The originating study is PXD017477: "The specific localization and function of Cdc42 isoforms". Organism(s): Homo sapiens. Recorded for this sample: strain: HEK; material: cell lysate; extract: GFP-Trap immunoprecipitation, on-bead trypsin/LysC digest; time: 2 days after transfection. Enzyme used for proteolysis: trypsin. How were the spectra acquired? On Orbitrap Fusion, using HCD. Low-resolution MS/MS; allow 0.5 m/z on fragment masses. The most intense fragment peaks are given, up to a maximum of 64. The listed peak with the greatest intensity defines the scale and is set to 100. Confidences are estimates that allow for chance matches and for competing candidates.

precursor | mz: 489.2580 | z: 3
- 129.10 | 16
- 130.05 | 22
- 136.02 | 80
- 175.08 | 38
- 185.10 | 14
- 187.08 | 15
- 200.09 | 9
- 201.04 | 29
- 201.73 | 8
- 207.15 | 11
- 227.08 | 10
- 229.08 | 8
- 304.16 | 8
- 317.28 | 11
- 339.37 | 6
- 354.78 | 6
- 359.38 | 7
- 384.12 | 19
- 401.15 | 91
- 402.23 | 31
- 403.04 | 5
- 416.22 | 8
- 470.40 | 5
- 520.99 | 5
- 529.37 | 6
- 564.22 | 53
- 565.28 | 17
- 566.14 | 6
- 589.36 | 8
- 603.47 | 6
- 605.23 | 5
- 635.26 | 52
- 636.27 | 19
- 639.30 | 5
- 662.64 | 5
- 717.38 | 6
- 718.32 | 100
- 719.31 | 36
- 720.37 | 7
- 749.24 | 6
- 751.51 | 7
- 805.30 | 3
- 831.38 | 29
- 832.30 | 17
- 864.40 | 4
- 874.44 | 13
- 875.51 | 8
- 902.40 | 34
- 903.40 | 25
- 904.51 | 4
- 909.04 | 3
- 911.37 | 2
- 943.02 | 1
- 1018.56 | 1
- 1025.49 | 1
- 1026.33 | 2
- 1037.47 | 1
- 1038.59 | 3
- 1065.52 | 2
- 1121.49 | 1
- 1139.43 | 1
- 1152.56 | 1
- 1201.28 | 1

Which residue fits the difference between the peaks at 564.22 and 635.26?
Taking the difference yields 71.04, in agreement with alanine (A), residue mass 71.04.

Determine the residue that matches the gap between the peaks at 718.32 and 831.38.
Observed difference: 113.06. Matching residue: leucine or isoleucine (L/I). Residue mass: 113.08.

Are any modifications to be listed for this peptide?
No.

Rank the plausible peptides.
IRFWDLAYPER (firm)

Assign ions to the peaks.
imm(Y): 136.02
y1: 175.08
b3-H2O 2+: 200.09
y3 2+: 201.04
y2: 304.16
y3-NH3: 384.12
y3: 401.15
y3 M+1: 402.23
b6 2+: 416.22
y4: 564.22
y4 M+1: 565.28
b4: 603.47
y5: 635.26
y5 M+1: 636.27
b5: 718.32
b5 M+1: 719.31
b6: 831.38
b6 M+1: 832.30
a7: 874.44
b7: 902.40
b7 M+1: 903.40
b8: 1065.52

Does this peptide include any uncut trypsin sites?
Yes, 1; the enzyme did not cut after R2.

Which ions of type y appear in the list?
y1, y2, y3, y4 and y5.

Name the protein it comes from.
Phosphoinositide 3-kinase regulatory subunit 4 (PIK3R4, Q99570), residues 1265 to 1275.